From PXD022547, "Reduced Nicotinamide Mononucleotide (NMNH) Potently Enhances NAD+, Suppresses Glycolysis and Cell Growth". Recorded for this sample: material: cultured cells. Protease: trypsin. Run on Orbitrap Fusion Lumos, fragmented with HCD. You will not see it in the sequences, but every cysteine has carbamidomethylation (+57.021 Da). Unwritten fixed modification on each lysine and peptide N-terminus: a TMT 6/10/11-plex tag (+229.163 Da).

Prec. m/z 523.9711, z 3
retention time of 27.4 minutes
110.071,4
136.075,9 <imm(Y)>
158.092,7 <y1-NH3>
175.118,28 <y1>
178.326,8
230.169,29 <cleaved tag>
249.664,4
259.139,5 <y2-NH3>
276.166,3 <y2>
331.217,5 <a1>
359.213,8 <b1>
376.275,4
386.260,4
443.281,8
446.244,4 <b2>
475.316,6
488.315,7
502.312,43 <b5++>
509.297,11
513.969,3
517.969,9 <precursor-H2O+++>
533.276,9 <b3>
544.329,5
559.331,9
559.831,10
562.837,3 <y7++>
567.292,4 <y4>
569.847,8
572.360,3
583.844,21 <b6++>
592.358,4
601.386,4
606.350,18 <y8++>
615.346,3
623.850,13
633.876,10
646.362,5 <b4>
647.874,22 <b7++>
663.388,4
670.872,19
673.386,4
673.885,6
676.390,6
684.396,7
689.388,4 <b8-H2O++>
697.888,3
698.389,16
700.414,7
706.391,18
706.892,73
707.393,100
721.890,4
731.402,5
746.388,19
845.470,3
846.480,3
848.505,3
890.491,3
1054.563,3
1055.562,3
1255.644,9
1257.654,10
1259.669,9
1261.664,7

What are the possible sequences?
ESSLKYQTR [99%]

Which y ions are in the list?
y1, y2, y4, y7 and y8.

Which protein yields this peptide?
Mitotic checkpoint protein BUB3 (BUB3, O43684), residues 175 to 183.

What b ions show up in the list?
b1, b2, b3, b4, b5, b6 and b7.

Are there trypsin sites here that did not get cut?
Number missed: 1, directly after K5.